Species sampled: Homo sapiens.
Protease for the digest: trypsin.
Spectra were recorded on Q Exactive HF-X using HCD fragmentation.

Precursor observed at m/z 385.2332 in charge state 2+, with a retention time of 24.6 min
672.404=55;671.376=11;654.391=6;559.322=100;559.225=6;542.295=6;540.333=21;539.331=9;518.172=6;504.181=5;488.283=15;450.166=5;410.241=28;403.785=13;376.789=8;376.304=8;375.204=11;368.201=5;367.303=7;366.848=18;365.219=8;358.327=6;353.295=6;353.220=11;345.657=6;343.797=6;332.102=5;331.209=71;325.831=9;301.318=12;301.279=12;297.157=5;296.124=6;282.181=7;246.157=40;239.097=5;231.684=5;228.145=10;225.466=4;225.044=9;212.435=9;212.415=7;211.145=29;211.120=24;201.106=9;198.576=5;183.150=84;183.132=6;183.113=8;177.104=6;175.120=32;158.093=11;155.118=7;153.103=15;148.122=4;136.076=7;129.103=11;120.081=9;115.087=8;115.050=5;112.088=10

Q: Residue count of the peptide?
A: Number of residues: 7.

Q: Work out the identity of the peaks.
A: Imm-R-NH3 (112.088), y1-NH3 (158.093), y1 (175.120), a2 (183.150), b2 (211.145), y2-H2O (228.145), y2 (246.157), b3 (282.181), y3 (375.204), y4 (488.283), y5-NH3 (542.295), y5 (559.322), y6-H2O (654.391), y6 (672.404)

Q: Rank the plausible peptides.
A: {"PLALEAR": "high"}